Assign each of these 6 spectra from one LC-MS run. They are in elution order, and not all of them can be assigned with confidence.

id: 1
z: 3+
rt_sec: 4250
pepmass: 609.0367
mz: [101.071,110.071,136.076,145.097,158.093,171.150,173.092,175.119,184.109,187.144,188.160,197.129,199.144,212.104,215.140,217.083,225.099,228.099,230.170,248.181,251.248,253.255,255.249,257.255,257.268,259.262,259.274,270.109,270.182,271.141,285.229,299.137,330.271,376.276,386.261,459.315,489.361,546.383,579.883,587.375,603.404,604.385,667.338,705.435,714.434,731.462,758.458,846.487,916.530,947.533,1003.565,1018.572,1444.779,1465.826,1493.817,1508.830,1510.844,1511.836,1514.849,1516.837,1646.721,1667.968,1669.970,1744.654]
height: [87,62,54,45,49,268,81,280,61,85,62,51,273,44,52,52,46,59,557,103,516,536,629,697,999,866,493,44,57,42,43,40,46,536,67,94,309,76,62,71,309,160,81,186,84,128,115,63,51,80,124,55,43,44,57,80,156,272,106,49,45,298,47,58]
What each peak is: 175.12 = y1+; 667.34 = y5+; 459.32 = b2+; 587.38 = b3+; 579.88 = b6++; 158.09 = y1-NH3+; 101.07 = Q immonium; 136.08 = Y immonium; 230.17 = whole tag
Leading candidate: TK[TMT6plex]QTLK[TMT6plex]YVTER
Certainty: uncertain, 40%
Also possible: something unlisted [uncertain, 60%]

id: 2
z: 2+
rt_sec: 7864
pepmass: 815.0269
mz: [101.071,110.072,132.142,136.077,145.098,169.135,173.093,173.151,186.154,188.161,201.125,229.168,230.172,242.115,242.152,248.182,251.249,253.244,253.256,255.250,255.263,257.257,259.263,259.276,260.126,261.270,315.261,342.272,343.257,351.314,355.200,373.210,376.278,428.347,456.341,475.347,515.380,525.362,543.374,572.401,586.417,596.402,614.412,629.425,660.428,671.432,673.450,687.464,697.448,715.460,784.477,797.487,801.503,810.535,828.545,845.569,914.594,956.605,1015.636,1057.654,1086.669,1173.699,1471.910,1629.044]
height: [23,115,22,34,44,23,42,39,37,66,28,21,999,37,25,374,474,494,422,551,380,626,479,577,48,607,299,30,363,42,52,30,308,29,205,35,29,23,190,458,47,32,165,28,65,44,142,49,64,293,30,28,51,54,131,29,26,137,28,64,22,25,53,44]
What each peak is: 376.28 = y1+; 475.35 = y2+; 572.40 = y3+; 673.45 = y4+; 801.50 = y5+; 914.59 = y6+; 1015.64 = y7+; 343.26 = b1+; 456.34 = b2+; 543.37 = b3+; 614.41 = b4+; 715.46 = b5+; 828.55 = b6+; 956.61 = b7+; 1057.65 = b8+; 784.48 = y5-NH3+; 525.36 = b3-H2O+; 596.40 = b4-H2O+; 697.45 = b5-H2O+; 810.54 = b6-H2O+; 315.26 = a1+; 428.35 = a2+; 515.38 = a3+; 586.42 = a4+; 687.46 = a5+; 1629.04 = precursor+; 242.12 = internal SAT-H2O; 260.13 = internal SAT; 373.21 = internal LSAT; 101.07 = Q immonium; 230.17 = whole tag
Leading candidate: [TMT6plex]-ILSATLQTPVK[TMT6plex]
Certainty: secure, 99%
Also possible: none
Molecular formula: C69[13C]8H135N15[15N]2O20
Error: +7.0 ppm
Bonds covered: 10 of 10
Species: Mytilus galloprovincialis
Order taken from the database: none

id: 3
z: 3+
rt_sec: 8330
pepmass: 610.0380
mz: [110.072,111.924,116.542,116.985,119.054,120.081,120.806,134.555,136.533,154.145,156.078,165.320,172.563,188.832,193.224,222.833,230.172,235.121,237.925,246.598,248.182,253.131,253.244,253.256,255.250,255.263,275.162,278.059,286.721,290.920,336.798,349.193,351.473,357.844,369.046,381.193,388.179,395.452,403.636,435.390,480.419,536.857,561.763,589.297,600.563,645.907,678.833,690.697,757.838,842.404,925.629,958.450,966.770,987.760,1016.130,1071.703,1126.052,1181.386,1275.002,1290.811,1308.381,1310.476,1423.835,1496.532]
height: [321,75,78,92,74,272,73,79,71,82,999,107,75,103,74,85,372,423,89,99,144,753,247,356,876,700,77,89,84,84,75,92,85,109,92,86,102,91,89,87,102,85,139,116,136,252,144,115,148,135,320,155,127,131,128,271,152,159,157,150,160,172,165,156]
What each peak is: 156.08 = y1+; 253.13 = y2+; 925.63 = b5+; 536.86 = b6++; 1290.81 = b8+; 645.91 = b8++; 235.12 = y2-H2O+; 110.07 = H immonium; 120.08 = F immonium; 230.17 = whole tag
Leading candidate: [TMT6plex]-AVK[TMT6plex]PAFFAALTPH
Certainty: uncertain, 55%
Also possible: something unlisted [uncertain, 45%]

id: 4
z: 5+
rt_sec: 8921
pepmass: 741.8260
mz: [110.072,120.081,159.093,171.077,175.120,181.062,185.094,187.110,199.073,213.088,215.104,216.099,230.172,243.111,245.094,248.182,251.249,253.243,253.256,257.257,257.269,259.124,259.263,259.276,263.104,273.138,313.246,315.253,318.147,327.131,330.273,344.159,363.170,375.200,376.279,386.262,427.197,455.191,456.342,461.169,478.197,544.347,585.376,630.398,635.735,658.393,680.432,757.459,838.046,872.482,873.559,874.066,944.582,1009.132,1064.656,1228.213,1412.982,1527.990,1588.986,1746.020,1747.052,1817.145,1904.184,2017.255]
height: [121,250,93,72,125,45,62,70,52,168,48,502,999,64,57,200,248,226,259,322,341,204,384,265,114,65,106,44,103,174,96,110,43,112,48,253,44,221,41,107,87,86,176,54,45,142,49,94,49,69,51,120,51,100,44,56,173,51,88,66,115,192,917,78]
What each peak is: 175.12 = y1+; 585.38 = y5+; 1412.98 = y8+; 838.05 = y10++; 873.56 = y11++; 1817.15 = y12+; 1904.18 = y13+; 2017.26 = y14+; 1009.13 = y14++; 216.10 = b2+; 363.17 = b3+; 478.20 = b4+; 1064.66 = y15-NH3++; 199.07 = b2-NH3+; 461.17 = b4-NH3+; 327.13 = internal PDN; 455.19 = internal PDNQ; 658.39 = internal NWK[TMT6plex]; 757.46 = internal VNWK[TMT6plex]; 120.08 = F immonium; 159.09 = W immonium; 230.17 = whole tag
Leading candidate: TNFDVNWK[TMT6plex]PDNQISAAFDLK[TMT6plex]K[TMT6plex]PLSLR
Certainty: probable, 90%
Also possible: none
Molecular formula: C161[13C]12H273N40[15N]3O46
Error: +7.5 ppm
Bonds covered: 11 of 25
Species: Mytilus galloprovincialis
Order taken from the database: T1-N2, V5-Q12, F17-D18, L19-K21, P22-L25

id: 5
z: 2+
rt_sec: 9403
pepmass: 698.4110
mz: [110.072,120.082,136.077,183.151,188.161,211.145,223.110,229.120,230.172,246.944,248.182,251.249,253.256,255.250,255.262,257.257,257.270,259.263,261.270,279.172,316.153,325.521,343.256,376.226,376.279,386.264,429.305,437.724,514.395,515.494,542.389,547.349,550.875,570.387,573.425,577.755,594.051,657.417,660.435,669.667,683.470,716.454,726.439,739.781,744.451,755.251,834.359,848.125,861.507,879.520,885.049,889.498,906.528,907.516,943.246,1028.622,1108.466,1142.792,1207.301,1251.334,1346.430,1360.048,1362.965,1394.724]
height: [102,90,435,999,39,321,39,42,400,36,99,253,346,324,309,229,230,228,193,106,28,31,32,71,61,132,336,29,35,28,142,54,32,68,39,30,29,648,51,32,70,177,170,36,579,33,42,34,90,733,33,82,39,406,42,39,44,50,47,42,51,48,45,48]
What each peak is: 279.17 = y2+; 376.23 = y3+; 429.31 = b2+; 542.39 = b3+; 657.42 = b4+; 744.45 = b5+; 907.52 = b6+; 726.44 = b5-H2O+; 889.50 = b6-H2O+; 514.40 = a3+; 716.45 = a5+; 879.52 = a6+; 316.15 = internal IDS; 120.08 = F immonium; 136.08 = Y immonium; 230.17 = whole tag
Leading candidate: AK[TMT6plex]IDSYIPIF
Certainty: secure, 99%
Also possible: none
Molecular formula: C65[13C]4H107N12[15N]O17
Error: +4.4 ppm
Bonds covered: 7 of 9
Species: Mytilus galloprovincialis
Order taken from the database: A1-K2, I9-F10

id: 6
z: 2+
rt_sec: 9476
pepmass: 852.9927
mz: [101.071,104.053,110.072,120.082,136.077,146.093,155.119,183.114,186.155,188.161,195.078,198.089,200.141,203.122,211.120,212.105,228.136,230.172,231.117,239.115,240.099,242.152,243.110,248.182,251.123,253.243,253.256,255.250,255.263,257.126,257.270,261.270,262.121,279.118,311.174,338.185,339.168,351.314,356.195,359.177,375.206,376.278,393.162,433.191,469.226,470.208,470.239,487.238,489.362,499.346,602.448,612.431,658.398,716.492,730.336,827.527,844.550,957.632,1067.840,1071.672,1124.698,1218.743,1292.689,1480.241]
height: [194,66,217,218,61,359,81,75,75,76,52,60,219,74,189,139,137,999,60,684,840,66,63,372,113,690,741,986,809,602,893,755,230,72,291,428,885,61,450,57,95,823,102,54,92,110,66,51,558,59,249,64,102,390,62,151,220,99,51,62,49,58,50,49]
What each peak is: 376.28 = y1+; 489.36 = y2+; 602.45 = y3+; 716.49 = y4+; 844.55 = y5+; 957.63 = y6+; 1071.67 = y7+; 1218.74 = y8+; 257.13 = b2+; 356.20 = b3+; 487.24 = b4+; 827.53 = y5-NH3+; 239.12 = b2-H2O+; 240.10 = b2-NH3+; 338.19 = b3-H2O+; 339.17 = b3-NH3+; 469.23 = b4-H2O+; 470.21 = b4-NH3+; 730.34 = b6-H2O+; 101.07 = a1+; 200.14 = internal QV-CO; 203.12 = internal VM-CO; 228.14 = internal QV; 231.12 = internal VM; 242.15 = internal LQ; 243.11 = internal QN; 251.12 = internal MF-CO; 262.12 = internal FN; 279.12 = internal MF; 359.18 = internal QVM; 375.21 = internal FNL; 393.16 = internal MFN; 470.24 = internal NLQN; 104.05 = M immonium; 120.08 = F immonium; 230.17 = whole tag
Leading candidate: QQVMFNLQNLIK[TMT6plex]
Certainty: secure, 99%
Also possible: none
Molecular formula: C74[13C]4H130N19[15N]O20S
Error: +6.6 ppm
Bonds covered: 10 of 11
Species: Mytilus galloprovincialis
Order taken from the database: none

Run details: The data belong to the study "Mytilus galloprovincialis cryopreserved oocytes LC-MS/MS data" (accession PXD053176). Sample: Mytilus galloprovincialis. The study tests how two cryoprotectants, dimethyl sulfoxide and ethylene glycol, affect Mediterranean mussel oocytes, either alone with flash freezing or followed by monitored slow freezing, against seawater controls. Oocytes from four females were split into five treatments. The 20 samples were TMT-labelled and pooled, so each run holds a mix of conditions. Conditions of this sample: material: oocytes; multiplexed conditions: seawater control, DMSO 1.5 M, ethylene glycol 1.5 M, each cryoprotectant with flash freezing or monitored slow freezing; fraction: 8. Digested with trypsin. These spectra were measured on LTQ Orbitrap Elite.